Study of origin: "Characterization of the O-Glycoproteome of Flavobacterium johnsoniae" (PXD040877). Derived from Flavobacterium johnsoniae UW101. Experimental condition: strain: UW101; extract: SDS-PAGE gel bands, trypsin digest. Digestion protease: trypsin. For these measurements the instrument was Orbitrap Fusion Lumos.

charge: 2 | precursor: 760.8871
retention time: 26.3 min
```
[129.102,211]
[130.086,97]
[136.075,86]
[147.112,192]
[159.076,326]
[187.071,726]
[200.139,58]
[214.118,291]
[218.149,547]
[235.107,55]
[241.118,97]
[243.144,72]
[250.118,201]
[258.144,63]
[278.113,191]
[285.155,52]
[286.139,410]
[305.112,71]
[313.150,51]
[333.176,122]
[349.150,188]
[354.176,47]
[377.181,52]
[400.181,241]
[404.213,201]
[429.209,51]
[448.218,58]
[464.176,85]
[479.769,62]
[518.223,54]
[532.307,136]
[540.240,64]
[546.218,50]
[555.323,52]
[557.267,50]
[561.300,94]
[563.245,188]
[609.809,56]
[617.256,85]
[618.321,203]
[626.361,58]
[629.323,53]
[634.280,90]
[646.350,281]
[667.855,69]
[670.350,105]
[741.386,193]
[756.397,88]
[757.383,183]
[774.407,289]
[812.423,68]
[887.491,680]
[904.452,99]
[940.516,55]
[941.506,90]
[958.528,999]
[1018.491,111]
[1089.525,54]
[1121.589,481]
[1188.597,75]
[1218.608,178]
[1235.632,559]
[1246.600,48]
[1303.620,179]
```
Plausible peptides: {"DAVNYALQNKADAK": "99%"}
PTMs: none; Elemental formula: C65H105N19O23; Calculated monoisotopic mass: 1519.7631 Da; Error: -2.2 ppm; Backbone bonds with an ion: 12 of 13; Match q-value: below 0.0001; Source protein: Outer membrane efflux protein (Fjoh_1266, A5FKH5); Location: 27-40; Taxon: Flavobacterium johnsoniae
Ions assigned: 147.112 (y1+), 218.149 (y2+), 333.176 (y3+), 404.213 (y4+), 532.307 (y5+), 646.350 (y6+), 774.407 (y7+), 887.491 (y8+), 958.528 (y9+), 479.769 (y9++), 1121.589 (y10+), 561.300 (y10++), 1235.632 (y11+), 618.321 (y11++), 667.855 (y12++), 187.071 (b2+), 286.139 (b3+), 400.181 (b4+), 563.245 (b5+), 634.280 (b6+), 1188.597 (b11+), 1303.620 (b12+), 129.102 (y1-H2O+), 130.086 (y1-NH3+), 200.139 (y2-H2O+), 629.323 (y6-NH3+), 756.397 (y7-H2O+), 757.383 (y7-NH3+), 940.516 (y9-H2O+), 941.506 (y9-NH3+), 1218.608 (y11-NH3+), 609.809 (y11-NH3++), 546.218 (b5-NH3+), 617.256 (b6-NH3+), 159.076 (a2+), 258.144 (a3+), 214.118 (VN internal), 235.107 (YA internal), 243.144 (NK internal), 250.118 (NY-CO internal), 278.113 (NY internal), 285.155 (AVN internal), 349.150 (NYA internal), 377.181 (VNY internal), 429.209 (NKAD internal), 448.218 (AVNY internal), 136.075 (imm Y)